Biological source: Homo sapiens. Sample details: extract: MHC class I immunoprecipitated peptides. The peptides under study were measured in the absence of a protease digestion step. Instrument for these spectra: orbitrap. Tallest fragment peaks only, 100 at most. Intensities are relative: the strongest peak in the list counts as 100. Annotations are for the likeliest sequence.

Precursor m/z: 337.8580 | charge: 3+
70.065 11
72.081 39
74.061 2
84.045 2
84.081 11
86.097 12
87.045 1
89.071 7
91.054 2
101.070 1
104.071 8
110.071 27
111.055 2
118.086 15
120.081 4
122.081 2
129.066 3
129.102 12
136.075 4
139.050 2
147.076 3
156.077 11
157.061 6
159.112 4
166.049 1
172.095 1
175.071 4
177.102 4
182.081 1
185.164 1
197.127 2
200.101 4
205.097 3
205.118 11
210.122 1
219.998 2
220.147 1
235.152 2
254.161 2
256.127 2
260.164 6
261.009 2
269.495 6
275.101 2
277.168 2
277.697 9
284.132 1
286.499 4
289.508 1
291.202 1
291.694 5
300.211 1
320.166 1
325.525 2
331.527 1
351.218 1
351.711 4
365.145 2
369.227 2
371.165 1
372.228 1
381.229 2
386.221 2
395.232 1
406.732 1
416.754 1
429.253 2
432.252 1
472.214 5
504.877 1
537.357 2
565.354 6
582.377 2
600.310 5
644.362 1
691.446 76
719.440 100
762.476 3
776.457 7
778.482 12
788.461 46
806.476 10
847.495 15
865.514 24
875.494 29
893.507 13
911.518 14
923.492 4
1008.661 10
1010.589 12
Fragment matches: immonium V at 72.081, immonium T at 74.061, immonium Q-17 at 84.045, immonium K-17 at 84.081, immonium L/I at 86.097, immonium Q at 101.070, immonium H at 110.071, y1 at 156.077, b2 at 200.101, y2 at 284.132, y3 at 371.165, b4-17 at 395.232, y7(2+) at 406.732, y4 at 472.214, y5 at 600.310, y8-17 at 923.492
Candidate sequences:
1. AQIVKTSQH (0.98)
Mods: none | Chemical formula: C43H74N14O14 | Bonds covered: 6 of 8 | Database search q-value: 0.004 | Protein: Protein TANC1 (TANC1, Q9C0D5) | Species: Homo sapiens | Order not fixed by the main ion series: A1-Q2, I3-V4